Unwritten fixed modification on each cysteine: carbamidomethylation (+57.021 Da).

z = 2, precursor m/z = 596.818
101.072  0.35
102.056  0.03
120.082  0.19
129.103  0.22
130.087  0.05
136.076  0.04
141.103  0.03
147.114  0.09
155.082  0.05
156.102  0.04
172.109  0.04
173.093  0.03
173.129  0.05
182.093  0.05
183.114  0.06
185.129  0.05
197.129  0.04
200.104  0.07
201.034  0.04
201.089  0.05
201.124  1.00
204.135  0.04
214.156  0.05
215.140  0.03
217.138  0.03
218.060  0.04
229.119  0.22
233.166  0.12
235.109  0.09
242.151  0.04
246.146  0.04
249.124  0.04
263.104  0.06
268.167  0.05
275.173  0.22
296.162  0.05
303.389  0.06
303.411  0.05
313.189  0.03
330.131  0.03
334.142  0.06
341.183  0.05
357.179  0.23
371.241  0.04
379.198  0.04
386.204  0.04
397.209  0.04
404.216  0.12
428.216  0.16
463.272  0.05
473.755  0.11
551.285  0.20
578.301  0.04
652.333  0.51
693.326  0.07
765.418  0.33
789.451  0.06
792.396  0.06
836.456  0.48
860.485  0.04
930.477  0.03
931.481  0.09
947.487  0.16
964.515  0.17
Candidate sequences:
#1 DIQAITFEGAK, confident, 99%
PTMs: none; Intensity explained: 76%; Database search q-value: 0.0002; Protein: Mitochondrial import receptor subunit TOM40 homolog 1 (Tom40, Q9U4L6); Protein's organism: Drosophila melanogaster; Order not shown by the fragments: D1-I2, G9-A10
Fragment assignments: 201.12 (a2), 652.33 (y6), 836.46 (y8), 101.07 (imm Q), 765.42 (y7), 357.18 (b3), 229.12 (b2), 129.10 (y1-H2O), 275.17 (y3), 551.29 (y5), 120.08 (imm F), 964.52 (y9), 428.22 (b4), 947.49 (y9-NH3), 404.22 (y4), 473.76 (y9-H2O++), 147.11 (y1), 200.10 (internal QA), 334.14 (internal FEG), 130.09 (y1-NH3), 214.16 (internal IQ-CO), 185.13 (internal AI), 172.11 (internal QA-CO), 249.12 (internal TF), 242.15 (internal IQ), 386.20 (y4-H2O), 197.13 (internal IT-H2O), 313.19 (internal IQA), 102.06 (imm E), 215.14 (internal IT)

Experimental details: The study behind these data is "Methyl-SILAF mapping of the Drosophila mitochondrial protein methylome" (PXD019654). Species of origin: Drosophila melanogaster. Proteins were cut into peptides with trypsin. For these spectra the fragmentation method was HCD.